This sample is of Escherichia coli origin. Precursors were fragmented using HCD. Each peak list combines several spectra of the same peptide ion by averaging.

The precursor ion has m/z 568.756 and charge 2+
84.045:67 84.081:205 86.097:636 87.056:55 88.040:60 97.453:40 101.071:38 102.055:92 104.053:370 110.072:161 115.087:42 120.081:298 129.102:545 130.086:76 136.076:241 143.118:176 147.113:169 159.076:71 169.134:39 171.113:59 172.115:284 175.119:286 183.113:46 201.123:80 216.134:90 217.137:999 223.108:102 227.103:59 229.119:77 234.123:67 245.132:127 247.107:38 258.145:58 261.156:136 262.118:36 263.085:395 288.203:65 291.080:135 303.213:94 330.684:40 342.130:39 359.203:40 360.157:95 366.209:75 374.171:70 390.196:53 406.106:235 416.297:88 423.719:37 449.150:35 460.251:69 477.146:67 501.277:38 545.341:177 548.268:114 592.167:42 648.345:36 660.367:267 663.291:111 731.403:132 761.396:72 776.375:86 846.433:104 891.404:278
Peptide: C(pyrocam)FDADELKR [99%]
Theoretical neutral mass: 1135.4968 Da
Bond coverage: 7 of 8
Source protein: Glycerophosphodiester phosphodiesterase, periplasmic (glpQ, P09394)
Protein positions: 209-217
Order not shown by the fragments: C1-F2
Interpreted peaks: 86.097: imm(L/I), 263.085: a2, 120.081: imm(F), 175.119: y1, 660.367: y5, 406.106: b3, 84.081: imm(K-NH3), 545.341: y4, 291.080: b2, 731.403: y6, 846.433: y7, 303.213: y2, 102.055: imm(E), 416.297: y3, 366.209: y6^2+, 84.045: imm(E-H2O), 477.146: b4, 88.040: imm(D), 592.167: b5, 330.684: y5^2+, 423.719: y7^2+, 449.150: a4